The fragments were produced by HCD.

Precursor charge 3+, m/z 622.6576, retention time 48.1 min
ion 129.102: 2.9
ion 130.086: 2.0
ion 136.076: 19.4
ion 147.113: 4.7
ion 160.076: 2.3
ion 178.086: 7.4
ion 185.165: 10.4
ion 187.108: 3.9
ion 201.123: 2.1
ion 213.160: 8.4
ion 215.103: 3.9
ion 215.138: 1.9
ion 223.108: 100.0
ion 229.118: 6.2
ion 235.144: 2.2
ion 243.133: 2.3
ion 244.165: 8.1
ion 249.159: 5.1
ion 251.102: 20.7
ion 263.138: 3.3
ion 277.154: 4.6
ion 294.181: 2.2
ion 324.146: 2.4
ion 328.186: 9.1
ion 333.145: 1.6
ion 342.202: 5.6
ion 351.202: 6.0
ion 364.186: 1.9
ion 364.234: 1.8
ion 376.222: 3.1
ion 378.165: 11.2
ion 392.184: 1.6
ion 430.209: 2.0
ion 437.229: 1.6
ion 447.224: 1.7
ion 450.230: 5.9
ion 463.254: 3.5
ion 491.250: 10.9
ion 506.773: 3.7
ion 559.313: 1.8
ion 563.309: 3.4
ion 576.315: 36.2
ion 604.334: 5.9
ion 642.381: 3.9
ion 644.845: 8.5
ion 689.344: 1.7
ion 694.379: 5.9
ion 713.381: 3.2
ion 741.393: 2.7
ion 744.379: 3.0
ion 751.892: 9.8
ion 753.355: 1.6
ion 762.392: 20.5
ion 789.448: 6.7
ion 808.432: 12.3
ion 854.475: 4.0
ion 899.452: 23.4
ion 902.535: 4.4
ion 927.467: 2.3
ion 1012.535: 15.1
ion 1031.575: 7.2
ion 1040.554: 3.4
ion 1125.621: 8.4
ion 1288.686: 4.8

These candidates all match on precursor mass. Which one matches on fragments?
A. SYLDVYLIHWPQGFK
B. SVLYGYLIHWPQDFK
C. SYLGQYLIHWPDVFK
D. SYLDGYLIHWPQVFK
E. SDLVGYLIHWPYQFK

A, namely SYLDVYLIHWPQGFK. Compare the matched b and y ions: 18 for A, 4 for B, 6 for C, 7 for D and 2 for E.

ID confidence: confident
Peak labels: 147.113 is y1 +K, 294.181 is y2 +F, 351.202 is y3 +G, 576.315 is y5 +PQ, 762.392 is y6 +W, 899.452 is y7 +H, 450.230 is y7 2+, 1012.535 is y8 +I, 506.773 is y8 2+, 1125.621 is y9 +L, 563.309 is y9 2+, 1288.686 is y10 +Y, 644.845 is y10 2+, 694.379 is y11 2+ +V, 751.892 is y12 2+ +D, 808.432 is y13 2+ +L, 251.102 is b2 +SY, 364.186 is b3 +L, 129.102 is y1-H2O, 130.086 is y1-NH3, 277.154 is y2-NH3, 223.108 is a2, 187.108 is int. DV-CO, 201.123 is int. LD-CO, 215.103 is int. DV, 229.118 is int. LD, 235.144 is int. VY-CO, 263.138 is int. VY, 324.146 is int. HW, 328.186 is int. LDV, 364.234 is int. LIH, 376.222 is int. VYL, 378.165 is int. DVY, 392.184 is int. YLD, 430.209 is int. PQGF, 437.229 is int. IHW, 491.250 is int. YLDV, 136.076 is Imm-Y
Probably mixed in: VLELFADIVPK (2+, m/z 622.37): 213.160 is b2, 244.165 is y2, 342.202 is b3, 642.381 is y6, 789.448 is y7, 902.535 is y8, 1031.575 is y9